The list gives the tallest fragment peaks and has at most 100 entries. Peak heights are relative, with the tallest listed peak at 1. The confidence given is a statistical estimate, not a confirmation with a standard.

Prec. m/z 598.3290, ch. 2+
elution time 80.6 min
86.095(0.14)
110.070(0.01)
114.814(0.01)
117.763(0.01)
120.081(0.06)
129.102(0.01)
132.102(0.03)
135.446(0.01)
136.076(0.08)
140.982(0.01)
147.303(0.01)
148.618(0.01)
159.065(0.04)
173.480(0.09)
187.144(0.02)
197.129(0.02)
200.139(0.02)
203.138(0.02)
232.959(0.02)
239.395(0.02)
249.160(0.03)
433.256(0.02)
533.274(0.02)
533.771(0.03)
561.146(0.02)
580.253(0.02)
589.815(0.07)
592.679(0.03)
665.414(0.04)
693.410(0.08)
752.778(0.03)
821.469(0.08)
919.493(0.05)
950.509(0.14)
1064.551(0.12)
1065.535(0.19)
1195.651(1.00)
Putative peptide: YLRLFQENL
Probability correct: 0.99
Other candidates: n/a
Elemental formula: C56H86N14O15
Monoisotopic mass: 1194.6397 Da
Precursor error: +3.1 ppm
Share of listed intensity explained: 74%
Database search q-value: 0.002
Organism: Homo sapiens
Observed mass: 1194.643 Da
Order not shown by the fragments: Y1-L2, L4-F5
Annotated peaks:
1195.65: parent
950.51: b7
86.10: imm(L/I)
1064.55: b8
136.08: imm(Y)
821.47: b6
693.41: b5
589.82: parent-NH3^2
120.08: imm(F)
919.49: y7
665.41: a5
249.16: a2
132.10: y1
433.26: b3

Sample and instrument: The origin of the sample is Homo sapiens. The sample: run type: fraction series; strain: SK-N-MC expressing HLA-A*02:01; material: cells; health: Ewing sarcoma; treatment: untreated; extract: HLA class I peptides (bb7.2 immunoprecipitation); fraction: 1. The peptides under study were measured in the absence of a protease digestion step. MS used: Orbitrap Fusion.